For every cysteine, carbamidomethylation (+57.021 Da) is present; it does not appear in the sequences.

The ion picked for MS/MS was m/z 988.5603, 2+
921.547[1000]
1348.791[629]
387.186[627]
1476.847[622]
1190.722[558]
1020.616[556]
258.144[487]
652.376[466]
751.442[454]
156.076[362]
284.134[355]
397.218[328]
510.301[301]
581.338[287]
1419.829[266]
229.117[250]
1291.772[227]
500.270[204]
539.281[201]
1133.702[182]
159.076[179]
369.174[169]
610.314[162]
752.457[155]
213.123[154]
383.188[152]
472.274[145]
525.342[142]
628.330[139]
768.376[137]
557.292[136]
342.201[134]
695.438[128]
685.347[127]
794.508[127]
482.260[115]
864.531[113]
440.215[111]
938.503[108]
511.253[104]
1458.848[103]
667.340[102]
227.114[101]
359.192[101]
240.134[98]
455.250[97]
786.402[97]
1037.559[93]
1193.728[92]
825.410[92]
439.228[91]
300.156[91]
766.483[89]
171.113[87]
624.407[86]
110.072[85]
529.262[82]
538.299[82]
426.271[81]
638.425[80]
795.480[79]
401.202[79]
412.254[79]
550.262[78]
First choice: SAVELGAGTGLVGIVAALLGAH
Certainty: 0.99
PTMs: none; Explained intensity: 82%; Bonds covered: 20 of 21; Order taken from the database: S1-A2
Peak identities:
H immonium	110.072
y(1)	156.076
b(2)	159.076
internal AV	171.113
y(2)	227.114
internal VE	229.117
b(3)-H2O	240.134
b(3)	258.144
y(3)	284.134
internal AVE	300.156
internal VEL	342.201
a(4)	359.192
b(4)-H2O	369.174
b(4)	387.186
y(4)	397.218
a(5)	472.274
b(5)-H2O	482.260
b(5)	500.270
y(5)	510.301
b(6)-H2O	539.281
b(6)	557.292
y(6)	581.338
b(7)-H2O	610.314
b(7)	628.330
y(7)	652.376
b(8)-H2O	667.340
b(8)	685.347
y(8)	751.442
b(9)	786.402
b(10)-H2O	825.410
y(9)	864.531
y(10)	921.547
y(11)	1020.616
b(12)-H2O	1037.559
y(12)	1133.702
y(13)	1190.722
y(14)	1291.772
y(15)	1348.791
y(16)	1419.829
y(17)-H2O	1458.848
y(17)	1476.847

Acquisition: The sample is from Homo sapiens. These are HCD spectra.